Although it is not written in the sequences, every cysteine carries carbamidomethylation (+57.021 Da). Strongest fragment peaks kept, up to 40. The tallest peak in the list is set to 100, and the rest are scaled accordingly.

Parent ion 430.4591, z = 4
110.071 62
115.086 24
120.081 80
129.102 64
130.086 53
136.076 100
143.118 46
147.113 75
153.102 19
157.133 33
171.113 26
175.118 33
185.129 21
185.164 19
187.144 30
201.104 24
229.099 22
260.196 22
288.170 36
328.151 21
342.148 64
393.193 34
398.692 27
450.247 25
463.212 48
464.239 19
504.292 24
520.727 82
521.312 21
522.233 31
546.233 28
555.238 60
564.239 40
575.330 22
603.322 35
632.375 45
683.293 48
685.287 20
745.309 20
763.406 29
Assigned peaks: 110.07 -> imm(H); 120.08 -> imm(F); 129.10 -> y1-H2O; 130.09 -> y1-NH3; 147.11 -> y1; 260.20 -> y2; 342.15 -> b5^2; 398.69 -> b6^2; 463.21 -> b7^2; 520.73 -> b8^2; 521.31 -> y4; 546.23 -> b4; 555.24 -> b9-H2O^2; 564.24 -> b9^2; 683.29 -> b5
Call: REEMHLEDSANFIK
Conf.: very high, 99%
Elemental formula: C73H115N21O25S
Theoretical neutral mass: 1717.8094 Da
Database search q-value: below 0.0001
Stretches of unproven order: R1-M4, N11-F12

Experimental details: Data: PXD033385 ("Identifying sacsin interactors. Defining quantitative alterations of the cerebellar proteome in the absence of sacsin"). Species in the dataset: Homo sapiens and Mus musculus. Sample conditions: strain: C57BL/6; material: cerebellum; genotype: Sacs knockout; extract: whole tissue lysate (8 M urea); method: Orbitrap Exploris 480. Digested with trypsin. Fragmented using HCD.